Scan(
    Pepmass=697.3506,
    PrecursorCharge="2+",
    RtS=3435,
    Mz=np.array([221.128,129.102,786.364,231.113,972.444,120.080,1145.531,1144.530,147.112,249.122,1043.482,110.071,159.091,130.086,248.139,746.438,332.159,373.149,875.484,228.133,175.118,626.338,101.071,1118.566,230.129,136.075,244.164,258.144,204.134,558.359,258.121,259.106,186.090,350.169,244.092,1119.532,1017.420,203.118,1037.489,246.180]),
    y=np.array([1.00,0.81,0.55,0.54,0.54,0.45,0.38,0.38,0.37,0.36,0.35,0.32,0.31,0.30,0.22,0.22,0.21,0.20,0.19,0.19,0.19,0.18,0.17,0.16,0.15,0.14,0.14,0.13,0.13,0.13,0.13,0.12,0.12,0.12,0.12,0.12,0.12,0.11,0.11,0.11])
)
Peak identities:
mz,ion
147.11,y1+ +K
246.18,y2+ +V
558.36,y5+ +AQL
746.44,y7+ +TS
875.48,y8+ +E
1118.57,y10+ +NE
129.10,y1-H2O+
130.09,y1-NH3+
258.12,b2-H2O+
259.11,b2-NH3+
373.15,b3-NH3+
1017.42,b9-H2O+
101.07,a1+
248.14,a2+
120.08,immonium F
Rank 1: QFNEETSAQLVK
Match probability: 99%
Modifications: none
Molecular formula: C60H96N16O22
Precursor mass error: -1.3 ppm
Matched intensity: 35%
Backbone bonds with an ion: 6 of 11
Residues the ladder does not order: Q1-F2, N3-E4, T6-S7, A8-L10
Probable co-eluting peptide: TFTAWC[Carbamidomethyl]NSHLR [z=2] - y1+ 175.12, b2+ 249.12, b3+ 350.17, y5+ 626.34, y6+ 786.36, y7+ 972.44, y8+ 1043.48, y9+ 1144.53

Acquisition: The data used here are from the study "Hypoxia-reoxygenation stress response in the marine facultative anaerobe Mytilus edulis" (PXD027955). Biological source: Mytilus edulis. Conditions of this sample: material: digestive gland mitochondria; extract: phosphoprotein enrichment; treatment: hypoxia-reoxygenation (10 min anoxia, 15 min reoxygenation). Enzyme: trypsin. Analysis was carried out on Q Exactive.